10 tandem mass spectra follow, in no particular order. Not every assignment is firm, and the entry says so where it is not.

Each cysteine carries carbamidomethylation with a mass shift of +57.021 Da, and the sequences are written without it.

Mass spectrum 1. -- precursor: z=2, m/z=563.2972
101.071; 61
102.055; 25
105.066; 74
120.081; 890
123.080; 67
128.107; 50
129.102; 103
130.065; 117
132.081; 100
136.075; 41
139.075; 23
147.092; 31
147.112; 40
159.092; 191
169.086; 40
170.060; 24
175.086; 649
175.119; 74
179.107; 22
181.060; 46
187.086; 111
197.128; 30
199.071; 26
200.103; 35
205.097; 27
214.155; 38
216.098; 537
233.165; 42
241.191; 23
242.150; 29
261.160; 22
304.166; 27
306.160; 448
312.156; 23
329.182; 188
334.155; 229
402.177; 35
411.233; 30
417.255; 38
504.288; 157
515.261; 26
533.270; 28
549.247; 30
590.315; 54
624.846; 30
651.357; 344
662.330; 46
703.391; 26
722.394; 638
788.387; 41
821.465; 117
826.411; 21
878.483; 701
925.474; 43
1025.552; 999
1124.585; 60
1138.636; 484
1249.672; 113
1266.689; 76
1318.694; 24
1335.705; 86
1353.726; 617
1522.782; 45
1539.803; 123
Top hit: unassigned
Observed mass: 1124.580 Da

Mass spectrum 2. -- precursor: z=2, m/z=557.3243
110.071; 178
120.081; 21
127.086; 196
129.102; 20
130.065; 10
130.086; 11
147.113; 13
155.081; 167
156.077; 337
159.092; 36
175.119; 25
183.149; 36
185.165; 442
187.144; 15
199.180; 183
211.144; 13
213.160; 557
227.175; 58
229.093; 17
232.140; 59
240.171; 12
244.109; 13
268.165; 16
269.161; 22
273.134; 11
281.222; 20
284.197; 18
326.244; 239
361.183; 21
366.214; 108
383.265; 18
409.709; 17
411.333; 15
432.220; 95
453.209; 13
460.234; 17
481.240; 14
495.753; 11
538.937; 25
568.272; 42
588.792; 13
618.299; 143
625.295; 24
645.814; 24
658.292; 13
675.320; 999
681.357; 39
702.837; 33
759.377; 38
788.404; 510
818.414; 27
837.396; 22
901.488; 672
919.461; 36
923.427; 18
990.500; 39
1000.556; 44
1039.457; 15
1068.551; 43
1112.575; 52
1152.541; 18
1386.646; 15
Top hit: LVLLEAYHR, 80%
Observed mass: 1112.634 Da
Fragment matches:
110.071; 178 = imm H
120.081; 21 = unassigned
127.086; 196 = unassigned
129.102; 20 = unassigned
130.065; 10 = unassigned
130.086; 11 = unassigned
147.113; 13 = unassigned
155.081; 167 = unassigned
156.077; 337 = unassigned
159.092; 36 = unassigned
175.119; 25 = y1
183.149; 36 = unassigned
185.165; 442 = a2
187.144; 15 = unassigned
199.180; 183 = int LL-CO
211.144; 13 = unassigned
213.160; 557 = b2
227.175; 58 = int LL
229.093; 17 = unassigned
232.140; 59 = unassigned
240.171; 12 = unassigned
244.109; 13 = unassigned
268.165; 16 = unassigned
269.161; 22 = unassigned
273.134; 11 = unassigned
281.222; 20 = unassigned
284.197; 18 = unassigned
326.244; 239 = b3
361.183; 21 = unassigned
366.214; 108 = unassigned
383.265; 18 = unassigned
409.709; 17 = unassigned
411.333; 15 = unassigned
432.220; 95 = unassigned
453.209; 13 = unassigned
460.234; 17 = unassigned
481.240; 14 = unassigned
495.753; 11 = unassigned
538.937; 25 = unassigned
568.272; 42 = unassigned
588.792; 13 = unassigned
618.299; 143 = unassigned
625.295; 24 = unassigned
645.814; 24 = unassigned
658.292; 13 = y5-NH3
675.320; 999 = y5
681.357; 39 = unassigned
702.837; 33 = unassigned
759.377; 38 = unassigned
788.404; 510 = y6
818.414; 27 = unassigned
837.396; 22 = unassigned
901.488; 672 = y7
919.461; 36 = unassigned
923.427; 18 = unassigned
990.500; 39 = unassigned
1000.556; 44 = y8
1039.457; 15 = unassigned
1068.551; 43 = unassigned
1112.575; 52 = unassigned
1152.541; 18 = unassigned
1386.646; 15 = unassigned

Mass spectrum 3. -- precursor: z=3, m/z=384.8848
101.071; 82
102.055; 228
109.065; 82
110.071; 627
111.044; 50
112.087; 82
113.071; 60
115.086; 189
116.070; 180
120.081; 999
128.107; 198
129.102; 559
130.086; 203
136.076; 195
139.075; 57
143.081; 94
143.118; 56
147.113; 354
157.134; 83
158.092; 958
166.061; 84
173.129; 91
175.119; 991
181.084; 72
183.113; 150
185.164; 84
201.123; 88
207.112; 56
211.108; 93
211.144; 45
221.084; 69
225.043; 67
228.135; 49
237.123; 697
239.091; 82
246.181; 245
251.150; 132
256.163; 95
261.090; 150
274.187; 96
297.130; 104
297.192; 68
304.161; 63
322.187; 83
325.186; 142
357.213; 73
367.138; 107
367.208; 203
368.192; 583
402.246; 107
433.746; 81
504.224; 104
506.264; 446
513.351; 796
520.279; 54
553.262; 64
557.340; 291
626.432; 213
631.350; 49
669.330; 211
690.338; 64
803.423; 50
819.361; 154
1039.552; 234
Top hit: LHVIEEKER, 60%
Observed mass: 1151.633 Da
Fragment matches:
101.071; 82 = unassigned
102.055; 228 = imm E
109.065; 82 = unassigned
110.071; 627 = imm H
111.044; 50 = unassigned
112.087; 82 = imm R-NH3
113.071; 60 = unassigned
115.086; 189 = unassigned
116.070; 180 = unassigned
120.081; 999 = unassigned
128.107; 198 = unassigned
129.102; 559 = unassigned
130.086; 203 = unassigned
136.076; 195 = unassigned
139.075; 57 = unassigned
143.081; 94 = unassigned
143.118; 56 = unassigned
147.113; 354 = unassigned
157.134; 83 = unassigned
158.092; 958 = y1-NH3
166.061; 84 = unassigned
173.129; 91 = unassigned
175.119; 991 = y1
181.084; 72 = unassigned
183.113; 150 = unassigned
185.164; 84 = unassigned
201.123; 88 = unassigned
207.112; 56 = unassigned
211.108; 93 = unassigned
211.144; 45 = unassigned
221.084; 69 = unassigned
225.043; 67 = unassigned
228.135; 49 = unassigned
237.123; 697 = unassigned
239.091; 82 = unassigned
246.181; 245 = unassigned
251.150; 132 = b2
256.163; 95 = unassigned
261.090; 150 = unassigned
274.187; 96 = unassigned
297.130; 104 = unassigned
297.192; 68 = unassigned
304.161; 63 = y2
322.187; 83 = unassigned
325.186; 142 = unassigned
357.213; 73 = unassigned
367.138; 107 = unassigned
367.208; 203 = unassigned
368.192; 583 = unassigned
402.246; 107 = unassigned
433.746; 81 = unassigned
504.224; 104 = unassigned
506.264; 446 = unassigned
513.351; 796 = unassigned
520.279; 54 = y8^2
553.262; 64 = unassigned
557.340; 291 = unassigned
626.432; 213 = unassigned
631.350; 49 = unassigned
669.330; 211 = unassigned
690.338; 64 = y5
803.423; 50 = y6
819.361; 154 = unassigned
1039.552; 234 = y8

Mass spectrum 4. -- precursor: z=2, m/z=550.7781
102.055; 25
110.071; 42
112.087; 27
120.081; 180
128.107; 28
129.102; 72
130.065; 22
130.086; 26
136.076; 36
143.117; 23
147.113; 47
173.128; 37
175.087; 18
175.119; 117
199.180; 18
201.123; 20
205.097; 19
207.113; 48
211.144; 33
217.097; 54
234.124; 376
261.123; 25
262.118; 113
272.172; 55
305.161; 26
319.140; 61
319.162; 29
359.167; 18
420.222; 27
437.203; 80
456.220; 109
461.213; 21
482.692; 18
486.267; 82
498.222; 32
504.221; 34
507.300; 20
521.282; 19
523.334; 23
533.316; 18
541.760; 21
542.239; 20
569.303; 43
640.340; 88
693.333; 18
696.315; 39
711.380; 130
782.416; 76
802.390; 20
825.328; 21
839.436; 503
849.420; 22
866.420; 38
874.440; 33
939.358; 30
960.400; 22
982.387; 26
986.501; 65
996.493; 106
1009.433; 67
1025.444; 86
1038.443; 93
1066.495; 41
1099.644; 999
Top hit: NFGAAAIHGDK, 99%
Modifications: none | Theoretical neutral mass: 1099.5411 Da | Error: +0.5 ppm | Observed mass: 1099.542 Da
Fragment matches:
102.055; 25 = unassigned
110.071; 42 = imm H
112.087; 27 = unassigned
120.081; 180 = imm F
128.107; 28 = unassigned
129.102; 72 = y1-H2O
130.065; 22 = unassigned
130.086; 26 = y1-NH3
136.076; 36 = unassigned
143.117; 23 = unassigned
147.113; 47 = y1
173.128; 37 = unassigned
175.087; 18 = unassigned
175.119; 117 = unassigned
199.180; 18 = unassigned
201.123; 20 = unassigned
205.097; 19 = int FG
207.113; 48 = unassigned
211.144; 33 = unassigned
217.097; 54 = unassigned
234.124; 376 = a2
261.123; 25 = unassigned
262.118; 113 = b2
272.172; 55 = unassigned
305.161; 26 = unassigned
319.140; 61 = b3
319.162; 29 = y3
359.167; 18 = unassigned
420.222; 27 = y9^2
437.203; 80 = unassigned
456.220; 109 = y4
461.213; 21 = b5
482.692; 18 = unassigned
486.267; 82 = unassigned
498.222; 32 = unassigned
504.221; 34 = unassigned
507.300; 20 = unassigned
521.282; 19 = unassigned
523.334; 23 = unassigned
533.316; 18 = unassigned
541.760; 21 = unassigned
542.239; 20 = unassigned
569.303; 43 = y5
640.340; 88 = y6
693.333; 18 = unassigned
696.315; 39 = unassigned
711.380; 130 = y7
782.416; 76 = y8
802.390; 20 = unassigned
825.328; 21 = unassigned
839.436; 503 = y9
849.420; 22 = unassigned
866.420; 38 = unassigned
874.440; 33 = unassigned
939.358; 30 = unassigned
960.400; 22 = unassigned
982.387; 26 = unassigned
986.501; 65 = y10
996.493; 106 = unassigned
1009.433; 67 = unassigned
1025.444; 86 = unassigned
1038.443; 93 = unassigned
1066.495; 41 = unassigned
1099.644; 999 = unassigned

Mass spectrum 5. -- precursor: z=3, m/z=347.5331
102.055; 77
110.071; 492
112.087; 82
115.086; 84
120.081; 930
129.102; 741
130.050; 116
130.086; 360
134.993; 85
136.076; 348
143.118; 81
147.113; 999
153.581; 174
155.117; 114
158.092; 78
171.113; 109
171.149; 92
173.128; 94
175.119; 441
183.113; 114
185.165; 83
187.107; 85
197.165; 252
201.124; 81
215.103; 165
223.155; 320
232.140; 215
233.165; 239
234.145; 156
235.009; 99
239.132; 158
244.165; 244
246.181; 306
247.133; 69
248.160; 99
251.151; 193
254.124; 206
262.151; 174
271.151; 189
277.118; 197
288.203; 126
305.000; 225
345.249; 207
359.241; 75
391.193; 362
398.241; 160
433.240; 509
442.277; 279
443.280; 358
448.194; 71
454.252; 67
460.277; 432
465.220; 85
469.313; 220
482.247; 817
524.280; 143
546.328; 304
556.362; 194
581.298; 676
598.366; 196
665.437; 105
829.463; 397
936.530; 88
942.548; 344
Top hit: NRPNVDVVK, 99%
Modifications: none | Theoretical neutral mass: 1039.5774 Da | Error: +0.0 ppm | Observed mass: 1039.577 Da
Fragment matches:
102.055; 77 = unassigned
110.071; 492 = unassigned
112.087; 82 = imm R-NH3
115.086; 84 = unassigned
120.081; 930 = unassigned
129.102; 741 = y1-H2O
130.050; 116 = unassigned
130.086; 360 = y1-NH3
134.993; 85 = unassigned
136.076; 348 = unassigned
143.118; 81 = unassigned
147.113; 999 = y1
153.581; 174 = unassigned
155.117; 114 = unassigned
158.092; 78 = unassigned
171.113; 109 = unassigned
171.149; 92 = unassigned
173.128; 94 = y3^2
175.119; 441 = unassigned
183.113; 114 = unassigned
185.165; 83 = unassigned
187.107; 85 = unassigned
197.165; 252 = unassigned
201.124; 81 = unassigned
215.103; 165 = unassigned
223.155; 320 = unassigned
232.140; 215 = unassigned
233.165; 239 = unassigned
234.145; 156 = unassigned
235.009; 99 = unassigned
239.132; 158 = unassigned
244.165; 244 = unassigned
246.181; 306 = y2
247.133; 69 = unassigned
248.160; 99 = unassigned
251.151; 193 = unassigned
254.124; 206 = b2-NH3
262.151; 174 = unassigned
271.151; 189 = b2
277.118; 197 = unassigned
288.203; 126 = unassigned
305.000; 225 = unassigned
345.249; 207 = y3
359.241; 75 = unassigned
391.193; 362 = unassigned
398.241; 160 = unassigned
433.240; 509 = unassigned
442.277; 279 = unassigned
443.280; 358 = unassigned
448.194; 71 = unassigned
454.252; 67 = a4
460.277; 432 = y4
465.220; 85 = b4-NH3
469.313; 220 = unassigned
482.247; 817 = b4
524.280; 143 = unassigned
546.328; 304 = unassigned
556.362; 194 = unassigned
581.298; 676 = unassigned
598.366; 196 = unassigned
665.437; 105 = unassigned
829.463; 397 = unassigned
936.530; 88 = unassigned
942.548; 344 = unassigned

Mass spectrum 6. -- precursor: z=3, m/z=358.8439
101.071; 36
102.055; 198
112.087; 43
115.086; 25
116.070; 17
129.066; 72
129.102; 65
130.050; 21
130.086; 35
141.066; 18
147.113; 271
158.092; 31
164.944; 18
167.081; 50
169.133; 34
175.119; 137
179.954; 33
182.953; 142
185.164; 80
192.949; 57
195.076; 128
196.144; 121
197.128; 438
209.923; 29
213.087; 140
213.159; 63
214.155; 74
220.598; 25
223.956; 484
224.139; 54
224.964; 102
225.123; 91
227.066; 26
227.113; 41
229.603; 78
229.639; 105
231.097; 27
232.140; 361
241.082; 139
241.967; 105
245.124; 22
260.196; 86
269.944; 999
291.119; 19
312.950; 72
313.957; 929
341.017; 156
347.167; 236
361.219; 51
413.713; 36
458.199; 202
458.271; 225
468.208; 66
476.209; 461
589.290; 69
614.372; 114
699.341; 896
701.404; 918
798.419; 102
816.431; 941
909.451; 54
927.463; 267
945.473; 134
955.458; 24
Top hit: EEDSRPVSR, 99%
Modifications: none | Theoretical neutral mass: 1073.5102 Da | Error: -0.3 ppm | Observed mass: 1073.510 Da
Fragment matches:
101.071; 36 = unassigned
102.055; 198 = a1
112.087; 43 = imm R-NH3
115.086; 25 = unassigned
116.070; 17 = unassigned
129.066; 72 = unassigned
129.102; 65 = unassigned
130.050; 21 = unassigned
130.086; 35 = unassigned
141.066; 18 = unassigned
147.113; 271 = unassigned
158.092; 31 = y1-NH3
164.944; 18 = unassigned
167.081; 50 = unassigned
169.133; 34 = unassigned
175.119; 137 = y1
179.954; 33 = unassigned
182.953; 142 = unassigned
185.164; 80 = unassigned
192.949; 57 = unassigned
195.076; 128 = unassigned
196.144; 121 = unassigned
197.128; 438 = unassigned
209.923; 29 = unassigned
213.087; 140 = unassigned
213.159; 63 = unassigned
214.155; 74 = unassigned
220.598; 25 = unassigned
223.956; 484 = unassigned
224.139; 54 = unassigned
224.964; 102 = unassigned
225.123; 91 = unassigned
227.066; 26 = unassigned
227.113; 41 = unassigned
229.603; 78 = unassigned
229.639; 105 = y4^2
231.097; 27 = a2
232.140; 361 = unassigned
241.082; 139 = b2-H2O
241.967; 105 = unassigned
245.124; 22 = y2-NH3
260.196; 86 = unassigned
269.944; 999 = unassigned
291.119; 19 = unassigned
312.950; 72 = unassigned
313.957; 929 = unassigned
341.017; 156 = unassigned
347.167; 236 = unassigned
361.219; 51 = y3
413.713; 36 = unassigned
458.199; 202 = unassigned
458.271; 225 = y4
468.208; 66 = unassigned
476.209; 461 = unassigned
589.290; 69 = unassigned
614.372; 114 = y5
699.341; 896 = unassigned
701.404; 918 = y6
798.419; 102 = y7-H2O
816.431; 941 = y7
909.451; 54 = unassigned
927.463; 267 = y8-H2O
945.473; 134 = y8
955.458; 24 = unassigned

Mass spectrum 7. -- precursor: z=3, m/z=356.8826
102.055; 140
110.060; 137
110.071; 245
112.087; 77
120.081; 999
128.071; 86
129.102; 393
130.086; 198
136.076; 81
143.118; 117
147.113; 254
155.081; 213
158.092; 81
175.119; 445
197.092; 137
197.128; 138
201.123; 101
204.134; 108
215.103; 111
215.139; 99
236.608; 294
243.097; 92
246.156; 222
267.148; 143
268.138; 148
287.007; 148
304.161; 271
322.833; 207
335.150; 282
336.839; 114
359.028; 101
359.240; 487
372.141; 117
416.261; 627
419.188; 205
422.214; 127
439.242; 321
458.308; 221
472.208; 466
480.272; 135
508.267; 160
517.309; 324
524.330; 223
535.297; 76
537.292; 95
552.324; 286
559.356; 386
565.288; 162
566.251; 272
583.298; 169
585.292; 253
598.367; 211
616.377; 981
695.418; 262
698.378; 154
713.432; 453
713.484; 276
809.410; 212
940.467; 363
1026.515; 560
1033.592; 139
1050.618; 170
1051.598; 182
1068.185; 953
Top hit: QRPGLTGIAR, 90%
Modifications: none | Theoretical neutral mass: 1067.6200 Da | Error: +5.6 ppm | Observed mass: 1067.626 Da
Fragment matches:
102.055; 140 = unassigned
110.060; 137 = unassigned
110.071; 245 = unassigned
112.087; 77 = imm R-NH3
120.081; 999 = unassigned
128.071; 86 = unassigned
129.102; 393 = unassigned
130.086; 198 = unassigned
136.076; 81 = unassigned
143.118; 117 = unassigned
147.113; 254 = unassigned
155.081; 213 = unassigned
158.092; 81 = y1-NH3
175.119; 445 = y1
197.092; 137 = unassigned
197.128; 138 = unassigned
201.123; 101 = unassigned
204.134; 108 = unassigned
215.103; 111 = unassigned
215.139; 99 = unassigned
236.608; 294 = unassigned
243.097; 92 = unassigned
246.156; 222 = y2
267.148; 143 = unassigned
268.138; 148 = b2-NH3
287.007; 148 = unassigned
304.161; 271 = unassigned
322.833; 207 = unassigned
335.150; 282 = unassigned
336.839; 114 = unassigned
359.028; 101 = unassigned
359.240; 487 = y3
372.141; 117 = unassigned
416.261; 627 = y4
419.188; 205 = unassigned
422.214; 127 = b4-NH3
439.242; 321 = b4
458.308; 221 = unassigned
472.208; 466 = unassigned
480.272; 135 = unassigned
508.267; 160 = unassigned
517.309; 324 = y5
524.330; 223 = a5
535.297; 76 = b5-NH3
537.292; 95 = unassigned
552.324; 286 = b5
559.356; 386 = unassigned
565.288; 162 = unassigned
566.251; 272 = unassigned
583.298; 169 = unassigned
585.292; 253 = unassigned
598.367; 211 = unassigned
616.377; 981 = unassigned
695.418; 262 = unassigned
698.378; 154 = unassigned
713.432; 453 = unassigned
713.484; 276 = unassigned
809.410; 212 = unassigned
940.467; 363 = unassigned
1026.515; 560 = unassigned
1033.592; 139 = unassigned
1050.618; 170 = unassigned
1051.598; 182 = unassigned
1068.185; 953 = unassigned

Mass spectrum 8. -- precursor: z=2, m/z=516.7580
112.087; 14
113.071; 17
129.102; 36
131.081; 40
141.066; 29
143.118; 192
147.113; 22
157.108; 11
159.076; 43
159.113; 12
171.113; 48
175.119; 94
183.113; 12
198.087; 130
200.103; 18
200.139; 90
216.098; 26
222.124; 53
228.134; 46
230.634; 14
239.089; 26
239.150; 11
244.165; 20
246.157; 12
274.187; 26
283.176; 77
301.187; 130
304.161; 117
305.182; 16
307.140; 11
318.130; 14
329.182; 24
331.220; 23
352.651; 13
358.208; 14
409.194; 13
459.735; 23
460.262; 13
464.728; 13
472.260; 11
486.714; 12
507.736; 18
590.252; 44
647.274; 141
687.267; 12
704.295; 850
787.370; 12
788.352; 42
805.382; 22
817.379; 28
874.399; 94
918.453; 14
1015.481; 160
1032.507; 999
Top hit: NLTEDERR, 90%
Modifications: none | Theoretical neutral mass: 1031.4996 Da | Error: +1.8 ppm | Observed mass: 1031.501 Da
Fragment matches:
112.087; 14 = imm R-NH3
113.071; 17 = unassigned
129.102; 36 = unassigned
131.081; 40 = unassigned
141.066; 29 = unassigned
143.118; 192 = unassigned
147.113; 22 = unassigned
157.108; 11 = y1-H2O
159.076; 43 = unassigned
159.113; 12 = unassigned
171.113; 48 = unassigned
175.119; 94 = y1
183.113; 12 = unassigned
198.087; 130 = unassigned
200.103; 18 = unassigned
200.139; 90 = a2
216.098; 26 = unassigned
222.124; 53 = unassigned
228.134; 46 = b2
230.634; 14 = unassigned
239.089; 26 = unassigned
239.150; 11 = unassigned
244.165; 20 = unassigned
246.157; 12 = unassigned
274.187; 26 = unassigned
283.176; 77 = unassigned
301.187; 130 = a3
304.161; 117 = unassigned
305.182; 16 = unassigned
307.140; 11 = unassigned
318.130; 14 = unassigned
329.182; 24 = b3
331.220; 23 = y2
352.651; 13 = unassigned
358.208; 14 = unassigned
409.194; 13 = unassigned
459.735; 23 = y7^2
460.262; 13 = y3
464.728; 13 = unassigned
472.260; 11 = unassigned
486.714; 12 = unassigned
507.736; 18 = unassigned
590.252; 44 = unassigned
647.274; 141 = unassigned
687.267; 12 = unassigned
704.295; 850 = unassigned
787.370; 12 = y6-H2O
788.352; 42 = y6-NH3
805.382; 22 = y6
817.379; 28 = unassigned
874.399; 94 = unassigned
918.453; 14 = unassigned
1015.481; 160 = unassigned
1032.507; 999 = precursor

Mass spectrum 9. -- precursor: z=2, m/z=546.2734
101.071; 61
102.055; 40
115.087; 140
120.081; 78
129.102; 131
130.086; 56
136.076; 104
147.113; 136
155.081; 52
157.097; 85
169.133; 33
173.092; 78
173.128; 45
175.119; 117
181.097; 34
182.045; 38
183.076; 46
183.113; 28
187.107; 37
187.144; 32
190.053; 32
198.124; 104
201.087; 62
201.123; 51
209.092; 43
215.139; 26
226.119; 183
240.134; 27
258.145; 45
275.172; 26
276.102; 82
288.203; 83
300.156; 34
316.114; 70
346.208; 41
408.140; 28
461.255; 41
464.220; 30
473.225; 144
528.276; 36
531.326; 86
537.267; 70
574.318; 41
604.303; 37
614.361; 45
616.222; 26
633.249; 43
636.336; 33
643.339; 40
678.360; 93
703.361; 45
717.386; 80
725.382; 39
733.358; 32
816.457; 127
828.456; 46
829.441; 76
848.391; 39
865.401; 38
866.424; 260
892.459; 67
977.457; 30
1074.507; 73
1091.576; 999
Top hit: KEEDMLAQK, 90%
Modifications: none | Theoretical neutral mass: 1090.5329 Da | Error: -0.6 ppm | Observed mass: 1090.532 Da
Fragment matches:
101.071; 61 = imm Q
102.055; 40 = imm E
115.087; 140 = unassigned
120.081; 78 = unassigned
129.102; 131 = y1-H2O
130.086; 56 = y1-NH3
136.076; 104 = unassigned
147.113; 136 = y1
155.081; 52 = unassigned
157.097; 85 = unassigned
169.133; 33 = unassigned
173.092; 78 = unassigned
173.128; 45 = unassigned
175.119; 117 = unassigned
181.097; 34 = unassigned
182.045; 38 = unassigned
183.076; 46 = unassigned
183.113; 28 = unassigned
187.107; 37 = unassigned
187.144; 32 = unassigned
190.053; 32 = unassigned
198.124; 104 = unassigned
201.087; 62 = unassigned
201.123; 51 = unassigned
209.092; 43 = unassigned
215.139; 26 = unassigned
226.119; 183 = unassigned
240.134; 27 = b2-H2O
258.145; 45 = b2
275.172; 26 = y2
276.102; 82 = unassigned
288.203; 83 = unassigned
300.156; 34 = unassigned
316.114; 70 = unassigned
346.208; 41 = y3
408.140; 28 = unassigned
461.255; 41 = unassigned
464.220; 30 = b8-H2O^2
473.225; 144 = b8^2
528.276; 36 = unassigned
531.326; 86 = unassigned
537.267; 70 = precursor-H2O^2
574.318; 41 = unassigned
604.303; 37 = unassigned
614.361; 45 = unassigned
616.222; 26 = b5-NH3
633.249; 43 = b5
636.336; 33 = unassigned
643.339; 40 = unassigned
678.360; 93 = unassigned
703.361; 45 = unassigned
717.386; 80 = unassigned
725.382; 39 = unassigned
733.358; 32 = unassigned
816.457; 127 = unassigned
828.456; 46 = unassigned
829.441; 76 = unassigned
848.391; 39 = unassigned
865.401; 38 = unassigned
866.424; 260 = unassigned
892.459; 67 = unassigned
977.457; 30 = unassigned
1074.507; 73 = unassigned
1091.576; 999 = unassigned

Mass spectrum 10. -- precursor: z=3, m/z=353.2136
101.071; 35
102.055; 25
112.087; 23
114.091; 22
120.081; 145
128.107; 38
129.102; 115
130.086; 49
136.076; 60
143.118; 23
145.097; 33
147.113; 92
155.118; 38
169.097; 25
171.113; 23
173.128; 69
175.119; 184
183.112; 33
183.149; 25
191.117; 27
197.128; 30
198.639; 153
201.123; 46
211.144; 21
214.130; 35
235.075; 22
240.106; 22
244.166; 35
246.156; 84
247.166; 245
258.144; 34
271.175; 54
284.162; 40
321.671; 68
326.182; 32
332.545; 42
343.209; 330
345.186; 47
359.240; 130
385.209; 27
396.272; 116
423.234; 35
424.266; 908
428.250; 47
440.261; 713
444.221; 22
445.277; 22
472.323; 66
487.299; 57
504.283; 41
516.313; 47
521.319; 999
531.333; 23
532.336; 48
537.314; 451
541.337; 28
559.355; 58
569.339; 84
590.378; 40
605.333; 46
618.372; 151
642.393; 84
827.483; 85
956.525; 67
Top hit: GRPLPPPPAR, 99%
Modifications: none | Theoretical neutral mass: 1056.6192 Da | Error: -0.3 ppm | Observed mass: 1056.619 Da
Fragment matches:
101.071; 35 = unassigned
102.055; 25 = unassigned
112.087; 23 = imm R-NH3
114.091; 22 = unassigned
120.081; 145 = unassigned
128.107; 38 = unassigned
129.102; 115 = unassigned
130.086; 49 = unassigned
136.076; 60 = unassigned
143.118; 23 = unassigned
145.097; 33 = unassigned
147.113; 92 = unassigned
155.118; 38 = unassigned
169.097; 25 = int PA
171.113; 23 = unassigned
173.128; 69 = unassigned
175.119; 184 = y1
183.112; 33 = unassigned
183.149; 25 = int PL-CO
191.117; 27 = unassigned
197.128; 30 = unassigned
198.639; 153 = unassigned
201.123; 46 = unassigned
211.144; 21 = int PL
214.130; 35 = b2
235.075; 22 = unassigned
240.106; 22 = unassigned
244.166; 35 = unassigned
246.156; 84 = y2
247.166; 245 = unassigned
258.144; 34 = unassigned
271.175; 54 = unassigned
284.162; 40 = unassigned
321.671; 68 = unassigned
326.182; 32 = y3-NH3
332.545; 42 = unassigned
343.209; 330 = y3
345.186; 47 = unassigned
359.240; 130 = unassigned
385.209; 27 = unassigned
396.272; 116 = a4
423.234; 35 = y4-NH3
424.266; 908 = b4
428.250; 47 = unassigned
440.261; 713 = y4
444.221; 22 = unassigned
445.277; 22 = unassigned
472.323; 66 = unassigned
487.299; 57 = unassigned
504.283; 41 = unassigned
516.313; 47 = unassigned
521.319; 999 = b5
531.333; 23 = unassigned
532.336; 48 = unassigned
537.314; 451 = y5
541.337; 28 = unassigned
559.355; 58 = unassigned
569.339; 84 = unassigned
590.378; 40 = a6
605.333; 46 = unassigned
618.372; 151 = b6
642.393; 84 = unassigned
827.483; 85 = y8-NH3
956.525; 67 = unassigned

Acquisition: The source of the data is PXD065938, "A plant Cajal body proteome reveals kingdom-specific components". The sample is from Nicotiana benthamiana. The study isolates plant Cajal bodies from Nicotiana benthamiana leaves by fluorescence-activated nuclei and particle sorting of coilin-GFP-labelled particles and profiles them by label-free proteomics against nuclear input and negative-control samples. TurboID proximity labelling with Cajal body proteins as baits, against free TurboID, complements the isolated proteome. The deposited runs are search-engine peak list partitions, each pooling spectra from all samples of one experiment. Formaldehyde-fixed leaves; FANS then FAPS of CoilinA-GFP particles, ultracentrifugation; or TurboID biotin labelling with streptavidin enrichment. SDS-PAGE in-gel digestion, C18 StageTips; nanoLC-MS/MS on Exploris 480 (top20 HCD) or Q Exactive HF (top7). Peptides were produced with trypsin as the protease. These are deconvoluted peaks, so an ion of higher charge, the precursor included, can appear at its 1+ m/z.